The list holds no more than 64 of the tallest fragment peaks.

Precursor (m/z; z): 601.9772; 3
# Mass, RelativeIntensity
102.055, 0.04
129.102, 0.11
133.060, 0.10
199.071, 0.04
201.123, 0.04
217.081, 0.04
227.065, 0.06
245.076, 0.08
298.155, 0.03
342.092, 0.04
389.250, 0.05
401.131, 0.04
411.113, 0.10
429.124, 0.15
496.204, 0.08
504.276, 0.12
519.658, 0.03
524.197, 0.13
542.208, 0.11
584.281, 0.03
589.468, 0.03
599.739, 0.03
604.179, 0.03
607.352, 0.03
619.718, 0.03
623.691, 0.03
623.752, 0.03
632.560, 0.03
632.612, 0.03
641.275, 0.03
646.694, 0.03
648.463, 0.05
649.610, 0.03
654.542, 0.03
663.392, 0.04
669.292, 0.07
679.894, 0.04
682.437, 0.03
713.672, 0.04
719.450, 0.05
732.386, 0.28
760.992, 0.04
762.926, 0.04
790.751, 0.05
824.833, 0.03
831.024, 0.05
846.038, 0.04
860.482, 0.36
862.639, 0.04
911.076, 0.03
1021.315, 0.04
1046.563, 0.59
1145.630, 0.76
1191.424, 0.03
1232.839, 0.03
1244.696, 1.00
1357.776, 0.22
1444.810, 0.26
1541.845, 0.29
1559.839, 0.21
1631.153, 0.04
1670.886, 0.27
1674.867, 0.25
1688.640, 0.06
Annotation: 102.06 [a1]; 201.12 [int(SL)]; 217.08 [a2]; 227.07 [b2-H2O]; 245.08 [b2]; 342.09 [b3-H2O]; 389.25 [y3]; 429.12 [b4-H2O]; 504.28 [y4]; 542.21 [b5-H2O]; 641.28 [b6-H2O]; 732.39 [y6]; 860.48 [y7]; 1046.56 [y8]; 1145.63 [y9]; 1244.70 [y10]; 1357.78 [y11]; 1444.81 [y12]; 1559.84 [y13]; 1674.87 [y14]
Rank 1: EDDSLVVWKEVDLTR
Match probability: 99%
PTMs: none
Cleavages seen: 11 of 14
From protein: Serine/threonine-protein kinase Nek9 (NEK9, F1MM88)
Position in protein: 73-87
Observed mass: 1802.910 Da
Stretches of unproven order: E10-V11, L13-R15

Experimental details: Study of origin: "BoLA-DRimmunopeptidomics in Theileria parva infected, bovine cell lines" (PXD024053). Species of origin: Bos taurus. Protease digestion: not performed.